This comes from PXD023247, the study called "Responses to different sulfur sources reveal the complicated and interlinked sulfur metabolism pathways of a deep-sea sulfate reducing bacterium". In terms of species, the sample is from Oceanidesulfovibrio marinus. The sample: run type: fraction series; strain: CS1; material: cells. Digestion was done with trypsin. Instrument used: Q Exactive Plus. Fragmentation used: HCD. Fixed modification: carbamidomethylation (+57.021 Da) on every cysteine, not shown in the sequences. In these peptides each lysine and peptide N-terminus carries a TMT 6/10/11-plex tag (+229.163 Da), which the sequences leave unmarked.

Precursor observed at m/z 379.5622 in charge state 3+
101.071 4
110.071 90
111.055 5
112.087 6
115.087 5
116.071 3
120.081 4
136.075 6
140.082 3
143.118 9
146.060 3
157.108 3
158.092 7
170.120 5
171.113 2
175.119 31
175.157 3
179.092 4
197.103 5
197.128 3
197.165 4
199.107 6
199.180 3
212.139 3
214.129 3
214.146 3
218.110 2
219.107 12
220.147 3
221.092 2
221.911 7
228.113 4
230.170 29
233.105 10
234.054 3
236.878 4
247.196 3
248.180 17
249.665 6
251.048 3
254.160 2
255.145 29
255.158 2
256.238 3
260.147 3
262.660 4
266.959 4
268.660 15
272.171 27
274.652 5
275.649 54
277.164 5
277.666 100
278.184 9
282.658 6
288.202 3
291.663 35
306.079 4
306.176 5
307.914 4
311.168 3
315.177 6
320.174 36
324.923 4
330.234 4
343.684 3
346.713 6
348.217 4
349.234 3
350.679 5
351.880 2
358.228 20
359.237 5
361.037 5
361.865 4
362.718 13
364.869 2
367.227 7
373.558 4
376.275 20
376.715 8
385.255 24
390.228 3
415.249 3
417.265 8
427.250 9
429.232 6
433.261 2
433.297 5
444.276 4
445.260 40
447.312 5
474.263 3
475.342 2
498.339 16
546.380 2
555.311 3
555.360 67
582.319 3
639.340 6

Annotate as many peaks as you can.
y1 = 175.119 | y2 = 272.171 | y3 = 385.255 | y4 = 498.339 | y5 = 555.360 | y5^2+ = 278.184 | y6^2+ = 346.713 | y7^2+ = 390.228 | b1 = 358.228 | b2 = 445.260 | b3 = 582.319 | b3^2+ = 291.663 | b4 = 639.340 | b4^2+ = 320.174 | b5^2+ = 376.715 | b6^2+ = 433.261 | y1-H2O = 157.108 | y1-NH3 = 158.092 | y2-H2O = 254.160 | y2-NH3 = 255.145 | b2-H2O = 427.250 | b3-H2O^2+ = 282.658 | b4-H2O^2+ = 311.168 | a1 = 330.234 | a2 = 417.265 | prec-H2O^3+ = 373.558 | int. GI-CO = 143.118 | int. GI = 171.113 | imm Q = 101.071 | imm H = 110.071 | imm R-NH3 = 112.087 | cleaved tag = 230.170

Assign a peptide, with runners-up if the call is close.
QSHGIIPR
Confidence in the match: 99%

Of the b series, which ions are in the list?
b1, b2, b3, b4, b5 and b6.